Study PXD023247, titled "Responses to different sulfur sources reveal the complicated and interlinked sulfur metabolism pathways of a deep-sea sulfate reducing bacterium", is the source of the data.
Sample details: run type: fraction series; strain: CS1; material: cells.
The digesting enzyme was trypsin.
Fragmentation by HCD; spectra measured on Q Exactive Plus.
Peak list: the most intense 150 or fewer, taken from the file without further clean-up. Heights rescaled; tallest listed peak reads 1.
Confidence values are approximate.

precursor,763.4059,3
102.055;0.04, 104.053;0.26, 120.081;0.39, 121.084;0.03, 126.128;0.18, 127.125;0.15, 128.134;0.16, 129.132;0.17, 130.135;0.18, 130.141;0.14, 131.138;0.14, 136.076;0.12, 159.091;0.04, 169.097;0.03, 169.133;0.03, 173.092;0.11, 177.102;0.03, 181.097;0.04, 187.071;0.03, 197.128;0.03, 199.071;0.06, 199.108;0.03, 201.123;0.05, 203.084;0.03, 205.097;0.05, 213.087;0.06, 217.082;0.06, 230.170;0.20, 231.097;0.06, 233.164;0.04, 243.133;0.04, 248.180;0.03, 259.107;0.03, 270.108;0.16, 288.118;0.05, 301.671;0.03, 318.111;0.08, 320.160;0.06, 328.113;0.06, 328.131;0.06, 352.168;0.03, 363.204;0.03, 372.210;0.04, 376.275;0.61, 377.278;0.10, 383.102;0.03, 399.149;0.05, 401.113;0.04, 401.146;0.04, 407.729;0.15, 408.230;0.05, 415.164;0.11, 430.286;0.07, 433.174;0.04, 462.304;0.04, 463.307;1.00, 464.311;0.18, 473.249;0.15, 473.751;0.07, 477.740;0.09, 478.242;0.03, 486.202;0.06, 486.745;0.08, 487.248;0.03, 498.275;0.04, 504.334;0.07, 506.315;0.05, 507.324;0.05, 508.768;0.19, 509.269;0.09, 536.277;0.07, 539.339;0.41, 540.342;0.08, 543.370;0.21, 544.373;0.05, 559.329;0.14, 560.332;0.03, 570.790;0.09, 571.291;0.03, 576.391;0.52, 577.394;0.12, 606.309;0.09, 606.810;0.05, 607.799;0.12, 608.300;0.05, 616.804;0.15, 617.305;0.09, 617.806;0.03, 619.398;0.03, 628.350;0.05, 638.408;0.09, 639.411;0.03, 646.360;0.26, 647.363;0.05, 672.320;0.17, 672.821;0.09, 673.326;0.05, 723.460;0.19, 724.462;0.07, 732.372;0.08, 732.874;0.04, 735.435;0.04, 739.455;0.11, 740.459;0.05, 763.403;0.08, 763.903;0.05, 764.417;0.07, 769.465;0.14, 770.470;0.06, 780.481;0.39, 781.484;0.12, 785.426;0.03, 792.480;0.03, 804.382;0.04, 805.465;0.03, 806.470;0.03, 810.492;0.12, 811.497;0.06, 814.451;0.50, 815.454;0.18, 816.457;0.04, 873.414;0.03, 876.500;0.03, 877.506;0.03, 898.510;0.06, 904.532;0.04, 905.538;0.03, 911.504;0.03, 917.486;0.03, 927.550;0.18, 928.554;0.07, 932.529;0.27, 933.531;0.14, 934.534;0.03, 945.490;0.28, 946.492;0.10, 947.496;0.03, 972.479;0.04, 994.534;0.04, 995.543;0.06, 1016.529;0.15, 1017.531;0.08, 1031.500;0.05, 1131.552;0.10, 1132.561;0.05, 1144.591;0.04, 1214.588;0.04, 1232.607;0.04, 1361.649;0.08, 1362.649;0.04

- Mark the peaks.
  376.275: y1 +K[TMT6plex] | 463.307: y2 +S | 576.391: y3 +I | 723.460: y4 +F | 780.481: y5 +G | 927.550: y6 +F | 430.286: b2 +[TMT6plex]-SL | 559.329: b3 +E | 646.360: b4 +S | 814.451: b6 +PA | 945.490: b7 +M | 1016.529: b8 +A | 1131.552: b9 +D | 1232.607: b10 +T | 1361.649: b11 +E | 628.350: b4-H2O | 1214.588: b10-H2O | 763.403: precursor+++ | 1144.591: precursor++ | 169.097: internal PA | 177.102: internal FG-CO | 187.071: internal AD | 199.071: internal ES-H2O | 201.123: internal IS | 203.084: internal AM | 205.097: internal FG | 213.087: internal TE-H2O | 217.082: internal ES | 231.097: internal TE | 243.133: internal LE | 270.108: internal ADT-H2O | 288.118: internal ADT | 318.111: internal MAD | 352.168: internal FGF | 486.202: internal PAMAD | 102.055: E immonium | 104.053: M immonium | 120.081: F immonium | 230.170: whole tag | 126.128: reporter | 127.125: reporter | 128.134: reporter | 129.132: reporter | 130.135: reporter | 130.141: reporter | 131.138: reporter | 121.084: F immonium isotope | 377.278: y1 isotope | 464.311: y2 isotope | 560.332: b3 isotope | 577.394: y3 isotope | 647.363: b4 isotope | 724.462: y4 isotope | 781.484: y5 isotope | 815.454: b6 isotope | 816.457: b6 2nd isotope | 928.554: y6 isotope | 946.492: b7 isotope | 947.496: b7 2nd isotope | 1017.531: b8 isotope | 1132.561: b9 isotope | 1362.649: b11 isotope

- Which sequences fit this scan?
  [TMT6plex]-SLESPAMADTEFGFISK[TMT6plex], confident, 99%